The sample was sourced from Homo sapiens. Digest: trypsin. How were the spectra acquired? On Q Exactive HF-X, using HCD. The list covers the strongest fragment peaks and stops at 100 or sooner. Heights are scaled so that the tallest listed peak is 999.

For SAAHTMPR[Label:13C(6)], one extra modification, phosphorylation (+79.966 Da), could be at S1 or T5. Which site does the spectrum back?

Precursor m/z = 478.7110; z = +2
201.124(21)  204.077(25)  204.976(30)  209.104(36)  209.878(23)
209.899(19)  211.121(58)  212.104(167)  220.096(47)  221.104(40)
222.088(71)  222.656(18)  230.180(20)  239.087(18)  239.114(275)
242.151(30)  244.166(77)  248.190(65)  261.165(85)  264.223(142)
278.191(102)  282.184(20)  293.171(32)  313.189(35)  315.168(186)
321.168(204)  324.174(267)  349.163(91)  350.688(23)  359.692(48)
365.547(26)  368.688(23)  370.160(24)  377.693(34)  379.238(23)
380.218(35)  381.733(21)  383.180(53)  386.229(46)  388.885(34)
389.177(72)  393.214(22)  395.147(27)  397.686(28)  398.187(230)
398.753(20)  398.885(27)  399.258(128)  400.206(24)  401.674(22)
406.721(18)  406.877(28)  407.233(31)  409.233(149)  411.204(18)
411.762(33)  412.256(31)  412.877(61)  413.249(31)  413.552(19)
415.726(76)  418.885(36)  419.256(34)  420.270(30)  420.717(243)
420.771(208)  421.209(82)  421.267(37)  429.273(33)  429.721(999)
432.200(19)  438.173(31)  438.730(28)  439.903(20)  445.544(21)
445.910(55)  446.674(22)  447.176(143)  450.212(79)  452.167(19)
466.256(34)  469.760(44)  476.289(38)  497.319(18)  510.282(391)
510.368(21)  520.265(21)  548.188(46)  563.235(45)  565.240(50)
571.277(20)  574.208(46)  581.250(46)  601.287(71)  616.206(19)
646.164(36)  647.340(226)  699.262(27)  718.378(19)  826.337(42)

The modification must be on S1, not on T5, to fit y(5) 2+ at 324.174, y(4) at 510.282 and y(5) at 647.340. S1 is the modified position, so the peptide reads S[Phospho]AAHTMPR[Label:13C(6)].

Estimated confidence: firm
Peak assignments:
209.104: internal AH
211.121: internal HT-CO
212.104: b(3)-H3PO4
221.104: internal HT-H2O
239.114: internal HT
261.165: y(2)-NH3
278.191: y(2)
315.168: y(5)-H2O 2+
324.174: y(5) 2+
349.163: b(4)-H3PO4
350.688: y(6)-H2O 2+
359.692: y(6) 2+
409.233: y(3)
429.721: precursor-H3PO4 2+
450.212: b(5)-H3PO4
510.282: y(4)
548.188: b(5)
581.250: b(6)-H3PO4
647.340: y(5)
718.378: y(6)